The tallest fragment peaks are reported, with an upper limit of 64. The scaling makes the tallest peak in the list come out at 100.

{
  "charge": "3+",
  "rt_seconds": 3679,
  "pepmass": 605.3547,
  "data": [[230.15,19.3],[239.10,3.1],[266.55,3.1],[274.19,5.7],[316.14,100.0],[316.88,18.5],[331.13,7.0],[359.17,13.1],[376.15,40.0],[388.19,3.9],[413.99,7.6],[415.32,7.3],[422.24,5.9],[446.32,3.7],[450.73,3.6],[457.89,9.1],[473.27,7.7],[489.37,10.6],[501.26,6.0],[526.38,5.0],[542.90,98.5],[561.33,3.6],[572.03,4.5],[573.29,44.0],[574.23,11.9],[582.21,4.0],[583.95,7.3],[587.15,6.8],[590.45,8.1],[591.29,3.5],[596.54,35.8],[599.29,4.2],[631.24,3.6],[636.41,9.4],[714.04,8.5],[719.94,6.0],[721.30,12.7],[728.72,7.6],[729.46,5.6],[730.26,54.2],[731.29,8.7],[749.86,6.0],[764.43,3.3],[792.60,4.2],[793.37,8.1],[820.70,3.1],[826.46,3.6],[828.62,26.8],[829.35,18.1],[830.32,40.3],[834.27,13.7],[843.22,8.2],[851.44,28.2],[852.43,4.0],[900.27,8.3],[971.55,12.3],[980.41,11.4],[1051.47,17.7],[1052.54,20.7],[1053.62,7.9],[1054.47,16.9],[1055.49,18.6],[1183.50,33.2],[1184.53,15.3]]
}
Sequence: (+229.16)-SALNDVAAPDVRK(+229.16)
Assignment confidence: 99%
Modifications: a TMT 6/10/11-plex tag on the N-terminus and a TMT 6/10/11-plex tag on K13 | Formula: C73[13C]8H138N20[15N]2O24 | Theoretical neutral mass: 1813.0463 Da | Precursor mass error: -2.2 ppm | Explained intensity: 52% | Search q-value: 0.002 | Protein's organism: Mus musculus | Termini: one end was not made by the enzyme | Order not shown by the fragments: N4-D5, P9-D10
Fragment assignments: 266.55 y(2) 2+, 316.14 y(3) 2+, 359.17 y(1)-NH3, 376.15 y(1), 388.19 b(2), 415.32 b(6) 2+, 422.24 y(5) 2+, 450.73 b(7) 2+, 457.89 y(6) 2+, 473.27 a(3), 501.26 b(3), 542.90 y(8) 2+, 631.24 y(3), 714.04 y(11) 2+, 719.94 b(12) 2+, 730.26 b(5), 731.29 b(5) 13C, 749.86 y(12) 2+, 826.46 y(5)-NH3, 829.35 b(6), 900.27 b(7), 971.55 b(8), 1051.47 b(9)-NH3, 1183.50 b(10), 1184.53 b(10) 13C

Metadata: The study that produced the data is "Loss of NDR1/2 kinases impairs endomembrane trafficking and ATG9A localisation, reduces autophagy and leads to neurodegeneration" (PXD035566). Source species: Mus musculus. Conditions of this sample: strain: C57BL/6J background; material: hippocampus; time: postnatal day 20; extract: total proteome (phospho-enrichment flow-through), high-pH reversed-phase fraction; tmt mix: 5 control and 5 Ndr1/2 double knockout hippocampi; fraction: high-pH fraction 4. The peptides come from proteins digested with trypsin. Peptides were fragmented with CID and the spectra were recorded on Orbitrap Eclipse. Expect fragment mass errors of up to 0.5 m/z.